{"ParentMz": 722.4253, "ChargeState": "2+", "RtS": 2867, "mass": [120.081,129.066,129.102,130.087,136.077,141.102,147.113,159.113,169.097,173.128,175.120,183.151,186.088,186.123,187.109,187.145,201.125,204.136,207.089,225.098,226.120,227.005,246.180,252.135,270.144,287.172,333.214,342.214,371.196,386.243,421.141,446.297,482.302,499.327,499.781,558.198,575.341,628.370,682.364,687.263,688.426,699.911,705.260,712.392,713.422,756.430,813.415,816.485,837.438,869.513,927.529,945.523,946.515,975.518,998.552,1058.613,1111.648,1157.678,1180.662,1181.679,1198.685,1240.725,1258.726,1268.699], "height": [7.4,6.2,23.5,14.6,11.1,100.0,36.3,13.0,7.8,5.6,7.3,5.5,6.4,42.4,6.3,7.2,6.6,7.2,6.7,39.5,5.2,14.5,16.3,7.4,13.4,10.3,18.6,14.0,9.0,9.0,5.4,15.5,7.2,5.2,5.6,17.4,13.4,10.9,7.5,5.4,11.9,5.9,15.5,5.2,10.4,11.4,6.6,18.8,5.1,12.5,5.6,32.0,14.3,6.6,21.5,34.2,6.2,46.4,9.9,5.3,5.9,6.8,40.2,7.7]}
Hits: {"K(cam)TVLEQLELSVK": 0.55, "(cam)-KTVLEQLELSVK": 0.30}
The doubt is over which residue is modified.
From protein: Histone acetyltransferase KAT6A (KAT6A, Q92794) | Residues: 45-56 | Measured neutral mass: 1442.836 Da
Ions assigned (top candidate): 129.102 = y1-H2O, 130.087 = y1-NH3, 147.113 = y1, 159.113 = SV-CO internal, 169.097 = SV-H2O internal, 173.128 = TV-CO internal, 187.109 = SV internal, 201.125 = TV internal, 246.180 = y2, 270.144 = b2-NH3, 287.172 = b2, 333.214 = y3, 371.196 = LEQ internal, 386.243 = b3, 446.297 = y4, 482.302 = b4-NH3, 499.327 = b4, 499.781 = b8^2+, 575.341 = y5, 628.370 = b5, 688.426 = y6, 713.422 = precursor-H2O^2+, 756.430 = b6, 816.485 = y7, 869.513 = b7, 927.529 = y8-H2O, 945.523 = y8, 998.552 = b8, 1058.613 = y9, 1111.648 = b9, 1157.678 = y10, 1180.662 = b10-H2O, 1198.685 = b10, 1240.725 = y11-H2O, 1258.726 = y11

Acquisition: Organism: Homo sapiens. Protein cleavage by trypsin. Instrument and fragmentation method: Orbitrap Exploris 480, HCD.